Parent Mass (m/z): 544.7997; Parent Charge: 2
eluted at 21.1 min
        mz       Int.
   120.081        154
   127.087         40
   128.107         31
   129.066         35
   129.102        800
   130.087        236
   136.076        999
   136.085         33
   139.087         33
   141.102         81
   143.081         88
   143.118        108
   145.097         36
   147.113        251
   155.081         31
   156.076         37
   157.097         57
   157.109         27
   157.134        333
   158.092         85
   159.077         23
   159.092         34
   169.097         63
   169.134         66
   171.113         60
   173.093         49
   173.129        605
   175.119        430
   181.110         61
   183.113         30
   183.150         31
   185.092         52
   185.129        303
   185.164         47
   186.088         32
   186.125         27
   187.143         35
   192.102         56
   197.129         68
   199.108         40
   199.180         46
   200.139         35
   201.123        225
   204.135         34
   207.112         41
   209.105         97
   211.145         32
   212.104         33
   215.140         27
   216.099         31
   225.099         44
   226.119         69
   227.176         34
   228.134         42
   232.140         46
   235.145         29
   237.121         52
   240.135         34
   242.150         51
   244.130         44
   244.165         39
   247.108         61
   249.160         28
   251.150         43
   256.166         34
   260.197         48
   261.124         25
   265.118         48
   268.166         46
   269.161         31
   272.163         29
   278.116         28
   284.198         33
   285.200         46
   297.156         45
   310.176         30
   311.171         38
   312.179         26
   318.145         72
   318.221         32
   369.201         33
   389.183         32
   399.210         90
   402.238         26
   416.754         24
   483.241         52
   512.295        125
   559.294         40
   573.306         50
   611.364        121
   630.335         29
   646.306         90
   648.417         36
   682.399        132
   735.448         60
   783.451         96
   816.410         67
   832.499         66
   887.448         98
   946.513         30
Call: AAYTAVISHR (very likely, 90%)
Formula: C48H77N15O14 | Calculated mass: 1087.5774 Da | Precursor error: +6.8 ppm | Explained intensity: 27% | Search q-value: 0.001 | Source protein: Enolase (eno, A0A5S4EIF3) | Observed mass: 1087.585 Da
Explained peaks: 136.076 [Imm-Y]; 143.081 [b2]; 157.109 [y1-H2O]; 158.092 [y1-NH3]; 175.119 [y1]; 272.163 [internal TAV]; 284.198 [internal AVI]; 312.179 [y2]; 389.183 [b4-H2O]; 399.210 [y3]; 512.295 [y4]; 559.294 [b6-H2O]; 611.364 [y5]; 682.399 [y6]; 783.451 [y7]; 946.513 [y8]

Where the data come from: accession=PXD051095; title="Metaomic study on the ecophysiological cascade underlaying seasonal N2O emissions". Experimental condition: organism: wastewater treatment plant microbial community; extract: total protein, tryptic peptides. Digestion was done with trypsin. Instrument: Q Exactive Plus; fragmentation: HCD.